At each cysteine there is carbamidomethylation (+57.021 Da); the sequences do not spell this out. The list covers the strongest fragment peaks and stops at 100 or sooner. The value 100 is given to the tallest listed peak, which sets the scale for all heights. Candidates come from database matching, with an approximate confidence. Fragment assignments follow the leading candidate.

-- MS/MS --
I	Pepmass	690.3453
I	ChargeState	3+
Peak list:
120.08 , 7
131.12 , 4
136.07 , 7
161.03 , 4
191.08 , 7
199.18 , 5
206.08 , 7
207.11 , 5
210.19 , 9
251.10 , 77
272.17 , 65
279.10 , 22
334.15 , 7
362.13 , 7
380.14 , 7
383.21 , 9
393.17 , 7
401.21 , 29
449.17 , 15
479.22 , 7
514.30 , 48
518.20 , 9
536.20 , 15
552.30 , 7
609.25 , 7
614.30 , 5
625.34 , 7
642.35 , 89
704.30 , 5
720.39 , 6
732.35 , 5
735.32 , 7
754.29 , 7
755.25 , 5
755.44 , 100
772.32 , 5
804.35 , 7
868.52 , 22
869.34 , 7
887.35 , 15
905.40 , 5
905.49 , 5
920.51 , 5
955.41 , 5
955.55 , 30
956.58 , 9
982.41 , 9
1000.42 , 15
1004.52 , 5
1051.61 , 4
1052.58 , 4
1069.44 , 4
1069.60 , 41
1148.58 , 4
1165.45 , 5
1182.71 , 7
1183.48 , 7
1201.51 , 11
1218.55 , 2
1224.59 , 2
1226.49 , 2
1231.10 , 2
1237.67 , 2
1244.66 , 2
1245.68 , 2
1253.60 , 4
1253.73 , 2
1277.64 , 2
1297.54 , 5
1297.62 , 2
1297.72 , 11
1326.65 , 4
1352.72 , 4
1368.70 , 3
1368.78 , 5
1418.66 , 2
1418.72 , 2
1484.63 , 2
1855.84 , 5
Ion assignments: 272.17 y2, 401.21 y3, 514.30 y4, 642.35 y5, 755.44 y6, 868.52 y7, 955.55 y8, 1069.60 y9, 1297.72 y11, 279.10 b2, 380.14 b3, 772.32 b7, 1000.42 b9, 1201.51 b11, 1052.58 y9-17, 362.13 b3-18, 449.17 b4-18, 536.20 b5-18, 754.29 b7-18, 869.34 b8-18, 982.41 b9-18, 1183.48 b11-18, 1297.54 b12-17, 251.10 a2, 393.17 int(SSFA), 120.08 imm(F), 136.07 imm(Y)
Assignment: DYTSSFADINSLLQIEPR, probability 99%
PTMs: none; Formula: C91H141N23O32; Matched intensity: 72%; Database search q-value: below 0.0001; Observed mass: 2068.014 Da; Residues whose order the peaks leave open: D1-Y2, S4-A7, D8-I9, P17-R18

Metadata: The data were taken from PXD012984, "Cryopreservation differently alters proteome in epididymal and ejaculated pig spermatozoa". The sample was sourced from Sus scrofa domesticus. Sample details: material: spermatozoa. Protease used: trypsin. MS/MS acquired on TripleTOF 5600.